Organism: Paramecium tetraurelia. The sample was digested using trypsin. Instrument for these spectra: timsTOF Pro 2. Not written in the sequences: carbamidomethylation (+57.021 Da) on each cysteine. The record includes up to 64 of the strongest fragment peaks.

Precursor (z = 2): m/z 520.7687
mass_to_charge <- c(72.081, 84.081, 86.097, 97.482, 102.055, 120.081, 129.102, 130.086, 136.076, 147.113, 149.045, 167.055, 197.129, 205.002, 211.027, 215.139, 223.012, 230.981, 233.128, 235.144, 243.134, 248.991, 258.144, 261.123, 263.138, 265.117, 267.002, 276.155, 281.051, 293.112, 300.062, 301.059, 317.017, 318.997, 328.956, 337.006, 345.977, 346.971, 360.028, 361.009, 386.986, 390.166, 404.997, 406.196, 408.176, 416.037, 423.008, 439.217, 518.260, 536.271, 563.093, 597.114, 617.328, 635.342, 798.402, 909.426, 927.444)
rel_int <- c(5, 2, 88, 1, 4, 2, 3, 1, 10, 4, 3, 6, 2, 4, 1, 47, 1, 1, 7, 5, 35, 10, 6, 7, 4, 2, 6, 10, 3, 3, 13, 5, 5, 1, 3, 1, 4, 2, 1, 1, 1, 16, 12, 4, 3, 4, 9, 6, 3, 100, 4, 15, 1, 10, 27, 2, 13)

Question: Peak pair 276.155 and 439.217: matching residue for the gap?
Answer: Observed 163.062, residue mass 163.063, matched to tyrosine (Y).

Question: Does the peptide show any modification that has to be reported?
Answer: Modifications to report: none.

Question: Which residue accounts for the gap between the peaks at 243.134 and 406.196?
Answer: Observed 163.062, residue mass 163.063, matched to tyrosine (Y).

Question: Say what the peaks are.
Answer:
ion	m/z
y_1 +K	147.113
y_2 +E	276.155
y_3 +Y	439.217
y_4 +P	536.271
y_5 +V	635.342
y_6 +Y	798.402
y_7 +E	927.444
b_2 +IE	243.134
b_3 +Y	406.196
y_1-H2O	129.102
y_1-NH3	130.086
y_2-H2O	258.144
y_4-H2O	518.260
y_5-H2O	617.328
y_7-H2O	909.426
a_2	215.139
VP internal	197.129
PY-CO internal	233.128
YV-CO internal	235.144
PY internal	261.123
YV internal	263.138
EY-CO internal	265.117
EY internal	293.112
PYE internal	390.166
immonium V	72.081
immonium K-NH3	84.081
immonium L/I	86.097
immonium E	102.055
immonium Y	136.076

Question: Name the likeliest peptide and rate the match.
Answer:
- IEYVPYEK: 0.99

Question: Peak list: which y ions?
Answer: y1, y2, y3, y4, y5, y6 and y7.

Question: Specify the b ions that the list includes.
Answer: b2 and b3.

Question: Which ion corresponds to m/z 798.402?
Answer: The peak at m/z 798.402 is y_6: the last 6 residues (YVPYEK), charge 1+.